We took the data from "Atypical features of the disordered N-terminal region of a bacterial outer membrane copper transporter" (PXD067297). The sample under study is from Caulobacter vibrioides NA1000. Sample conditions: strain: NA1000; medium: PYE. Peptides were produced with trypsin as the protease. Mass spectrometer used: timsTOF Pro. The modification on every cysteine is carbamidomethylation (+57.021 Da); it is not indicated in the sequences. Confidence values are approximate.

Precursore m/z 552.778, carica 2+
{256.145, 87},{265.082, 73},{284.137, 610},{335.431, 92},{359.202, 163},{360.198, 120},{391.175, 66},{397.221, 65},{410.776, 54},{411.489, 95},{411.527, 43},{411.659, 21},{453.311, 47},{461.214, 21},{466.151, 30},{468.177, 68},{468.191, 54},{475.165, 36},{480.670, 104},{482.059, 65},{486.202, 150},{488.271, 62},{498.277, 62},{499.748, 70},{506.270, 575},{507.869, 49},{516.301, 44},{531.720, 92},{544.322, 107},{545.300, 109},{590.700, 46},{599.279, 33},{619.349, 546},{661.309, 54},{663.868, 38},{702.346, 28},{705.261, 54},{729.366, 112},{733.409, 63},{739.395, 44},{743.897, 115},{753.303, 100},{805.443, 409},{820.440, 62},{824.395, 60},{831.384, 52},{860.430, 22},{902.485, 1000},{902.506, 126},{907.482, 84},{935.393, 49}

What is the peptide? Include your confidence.
DSPWLFPSR, 0.99

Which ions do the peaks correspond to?
- 902.485: y(7)+
- 284.137: int(PW)
- 506.270: y(4)+
- 619.349: y(5)+
- 805.443: y(6)+
- 359.202: y(3)+
- 486.202: b(4)+
- 256.145: int(PW-CO)
- 397.221: int(PWL)
- 468.191: b(4)-H2O+
- 599.279: b(5)+

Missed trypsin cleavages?
No.

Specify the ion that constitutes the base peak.
You are looking at y(7)+ at m/z 902.485, which corresponds to the last 7 residues (PWLFPSR), charge 1+.